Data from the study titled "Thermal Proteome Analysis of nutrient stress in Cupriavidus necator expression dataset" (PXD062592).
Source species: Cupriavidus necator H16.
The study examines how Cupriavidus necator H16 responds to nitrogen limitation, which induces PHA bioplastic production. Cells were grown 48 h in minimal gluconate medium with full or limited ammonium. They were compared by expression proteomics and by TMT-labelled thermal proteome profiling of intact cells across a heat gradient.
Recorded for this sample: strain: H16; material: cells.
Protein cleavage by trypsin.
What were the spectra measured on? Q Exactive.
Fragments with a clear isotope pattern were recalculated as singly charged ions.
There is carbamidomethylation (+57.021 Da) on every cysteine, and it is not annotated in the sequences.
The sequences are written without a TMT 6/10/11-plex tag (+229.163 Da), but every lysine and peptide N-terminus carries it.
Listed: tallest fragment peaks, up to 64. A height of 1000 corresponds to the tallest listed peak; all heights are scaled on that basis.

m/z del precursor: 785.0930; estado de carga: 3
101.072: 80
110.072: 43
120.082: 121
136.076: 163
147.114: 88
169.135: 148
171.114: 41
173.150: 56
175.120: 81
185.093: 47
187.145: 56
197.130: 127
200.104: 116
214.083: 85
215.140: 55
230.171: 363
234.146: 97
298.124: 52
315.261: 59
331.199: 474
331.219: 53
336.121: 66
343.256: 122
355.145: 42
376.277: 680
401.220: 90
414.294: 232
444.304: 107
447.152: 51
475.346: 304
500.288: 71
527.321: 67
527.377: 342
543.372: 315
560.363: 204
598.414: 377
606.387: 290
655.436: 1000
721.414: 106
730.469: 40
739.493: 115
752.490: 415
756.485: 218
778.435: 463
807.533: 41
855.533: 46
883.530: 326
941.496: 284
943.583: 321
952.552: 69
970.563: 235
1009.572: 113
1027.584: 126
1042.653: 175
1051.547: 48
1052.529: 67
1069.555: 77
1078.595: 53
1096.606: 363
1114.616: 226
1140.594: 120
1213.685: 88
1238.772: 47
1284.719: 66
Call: IAIAGPMSGSVAQYGDMVK
Match confidence: 99%
Next best: none
Mods: only the fixed ones
Molecular formula: C98[13C]8H175N23[15N]2O30S2
Monoisotopic mass: 2352.2587 Da
Precursor error: -0.7 ppm
Share of listed intensity explained: 68%
Cleavages seen: 18 of 18
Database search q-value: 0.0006
Source protein: ABC-type transporter, periplasmic component: HAAT family (livK1, Q0K8G3)
Protein positions: 29-47
Protein's organism: Cupriavidus necator
Order taken from the database: none
Assigned peaks:
101.07  imm Q
136.08  imm Y
171.11  int. VA
200.10  int. AQ
230.17  whole tag
315.26  a1
336.12  int. YGD
343.26  b1
376.28  y1
414.29  b2
475.35  y2
527.38  b3
598.41  b4
606.39  y3
655.44  b5
721.41  y4
752.49  b6
778.44  y5
855.53  a7
883.53  b7
941.50  y6
952.55  b8-H2O
970.56  b8
1009.57  b9-H2O
1027.58  b9
1051.55  y7-H2O
1052.53  y7-NH3
1069.56  y7
1096.61  b10-H2O
1114.62  b10
1140.59  y8
1213.69  b11
1284.72  b12